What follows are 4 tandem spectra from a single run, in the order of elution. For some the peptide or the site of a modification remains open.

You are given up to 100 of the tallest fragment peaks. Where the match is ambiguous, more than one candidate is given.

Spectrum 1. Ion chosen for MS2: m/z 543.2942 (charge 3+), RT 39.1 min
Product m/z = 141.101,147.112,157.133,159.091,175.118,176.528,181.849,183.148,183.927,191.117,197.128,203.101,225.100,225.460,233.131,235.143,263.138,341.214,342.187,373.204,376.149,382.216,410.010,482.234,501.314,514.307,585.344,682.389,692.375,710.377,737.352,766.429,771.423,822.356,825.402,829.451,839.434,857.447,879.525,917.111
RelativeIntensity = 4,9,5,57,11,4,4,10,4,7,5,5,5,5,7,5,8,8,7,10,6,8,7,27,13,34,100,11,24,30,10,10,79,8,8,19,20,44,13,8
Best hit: EDVRPIFWANRPK
Confidence in the match: high, 90%
PTMs: none; Formula: C75H114N22O19; Theoretical neutral mass: 1626.8631 Da; Backbone bonds with an ion: 5 of 12; Order not shown by the fragments: E1-I6, N10-P12
Peak assignments: 147.112 = y1 +K, 514.307 = y4 +NRP, 585.344 = y5 +A, 771.423 = y6 +W, 710.377 = b6, 857.447 = b7 +F, 482.234 = b4-H2O, 692.375 = b6-H2O, 839.434 = b7-H2O, 682.389 = a6, 829.451 = a7, 342.187 = internal ANR, 159.091 = immonium W

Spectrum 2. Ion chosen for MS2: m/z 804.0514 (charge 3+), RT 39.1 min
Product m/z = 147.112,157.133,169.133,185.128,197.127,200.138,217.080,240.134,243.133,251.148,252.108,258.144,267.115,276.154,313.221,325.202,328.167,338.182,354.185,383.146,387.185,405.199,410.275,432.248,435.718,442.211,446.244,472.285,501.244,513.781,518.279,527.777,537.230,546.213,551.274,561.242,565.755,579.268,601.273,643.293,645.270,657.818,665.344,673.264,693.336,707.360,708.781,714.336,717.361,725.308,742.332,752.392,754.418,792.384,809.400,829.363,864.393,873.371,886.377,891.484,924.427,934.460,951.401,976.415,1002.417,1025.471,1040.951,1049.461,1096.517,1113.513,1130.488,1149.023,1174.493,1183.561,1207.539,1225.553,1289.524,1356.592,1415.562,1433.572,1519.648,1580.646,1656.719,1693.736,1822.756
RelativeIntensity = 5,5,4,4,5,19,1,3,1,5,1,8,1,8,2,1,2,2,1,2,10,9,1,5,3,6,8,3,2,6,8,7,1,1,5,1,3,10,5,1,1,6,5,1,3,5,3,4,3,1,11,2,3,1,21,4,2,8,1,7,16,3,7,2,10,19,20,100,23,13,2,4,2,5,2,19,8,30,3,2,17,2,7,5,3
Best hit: IAKPVMNHYMEATDGSFIEEK
Confidence in the match: very high, 99%
PTMs: none; Formula: C106H164N26O34S2; Theoretical neutral mass: 2409.1345 Da; Backbone bonds with an ion: 18 of 20; Order not shown by the fragments: M6-N7, G15-S16
Peak assignments: 147.112 = y1 +K, 276.154 = y2 +E, 405.199 = y3 +E, 518.279 = y4 +I, 665.344 = y5 +F, 809.400 = y7 +GS, 924.427 = y8 +D, 1025.471 = y9 +T, 1096.517 = y10 +A, 1225.553 = y11 +E, 1356.592 = y12 +M, 1519.648 = y13 +Y, 1656.719 = y14 +H, 951.401 = y16²⁺ +MN, 1049.461 = y18²⁺ +PV, 1113.513 = y19²⁺ +K, 1149.023 = y20²⁺ +A, 185.128 = b2 +IA, 313.221 = b3 +K, 410.275 = b4 +P, 754.418 = b7 +VMN, 891.484 = b8 +H, 446.244 = b8²⁺, 527.777 = b9²⁺ +Y, 657.818 = b11²⁺ +ME, 693.336 = b12²⁺ +A, 258.144 = y2-H2O, 387.185 = y3-H2O, 1207.539 = y11-H2O, 1040.951 = y18-NH3²⁺, 197.127 = b4-NH3²⁺, 864.393 = b16-H2O²⁺, 157.133 = a2, 200.138 = internal AK, 217.080 = internal TD, 243.133 = internal IE, 252.108 = internal NH, 328.167 = internal PVM, 383.146 = internal MNH, 442.211 = internal PVMN, 546.213 = internal MNHY, 579.268 = internal PVMNH, 742.332 = internal PVMNHY

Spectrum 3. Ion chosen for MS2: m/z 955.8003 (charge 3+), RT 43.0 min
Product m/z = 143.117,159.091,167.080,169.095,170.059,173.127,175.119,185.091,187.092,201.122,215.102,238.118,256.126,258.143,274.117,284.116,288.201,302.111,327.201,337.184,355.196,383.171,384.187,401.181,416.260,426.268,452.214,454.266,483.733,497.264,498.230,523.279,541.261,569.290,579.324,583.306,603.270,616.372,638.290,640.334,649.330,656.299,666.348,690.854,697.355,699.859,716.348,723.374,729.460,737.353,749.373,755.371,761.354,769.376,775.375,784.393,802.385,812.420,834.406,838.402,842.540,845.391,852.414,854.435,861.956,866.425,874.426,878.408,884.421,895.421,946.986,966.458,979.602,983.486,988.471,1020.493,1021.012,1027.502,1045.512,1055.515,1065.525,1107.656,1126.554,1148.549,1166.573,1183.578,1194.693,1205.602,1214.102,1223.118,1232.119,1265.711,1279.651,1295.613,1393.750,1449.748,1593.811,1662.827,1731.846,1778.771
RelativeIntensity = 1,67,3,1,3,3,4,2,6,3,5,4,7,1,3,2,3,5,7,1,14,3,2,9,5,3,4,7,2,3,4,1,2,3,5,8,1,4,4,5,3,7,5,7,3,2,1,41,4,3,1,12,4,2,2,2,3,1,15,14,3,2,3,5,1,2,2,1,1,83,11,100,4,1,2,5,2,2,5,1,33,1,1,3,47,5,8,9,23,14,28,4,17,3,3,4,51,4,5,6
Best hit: unassigned
Seems to contain ions of: TSVDDQASQHLLSLLQR, 2+, precursor 956.00. Ions: 175.119 = y1, 416.260 = y3, 729.460 = y6, 842.540 = y7, 979.602 = y8, 1107.656 = y9, 1194.693 = y10

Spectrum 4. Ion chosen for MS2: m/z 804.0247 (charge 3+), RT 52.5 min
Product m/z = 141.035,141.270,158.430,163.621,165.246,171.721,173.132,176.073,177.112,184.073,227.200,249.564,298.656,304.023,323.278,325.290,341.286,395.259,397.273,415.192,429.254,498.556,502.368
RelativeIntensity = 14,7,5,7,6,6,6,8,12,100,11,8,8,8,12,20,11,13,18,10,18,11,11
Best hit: unknown

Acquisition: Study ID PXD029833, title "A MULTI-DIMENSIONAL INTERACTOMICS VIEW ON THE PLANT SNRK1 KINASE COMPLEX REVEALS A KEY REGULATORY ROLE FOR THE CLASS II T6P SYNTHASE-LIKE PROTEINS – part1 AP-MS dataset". Organism: Arabidopsis thaliana. The study maps the protein interaction landscape of the plant SnRK1 kinase complex in Arabidopsis. This part holds affinity purification–mass spectrometry runs of GSrhino-tagged SnRK1 subunits and interactors, expressed in cell cultures or seedlings, with some experiments using DSP cross-linking or digitonin. Digest: trypsin.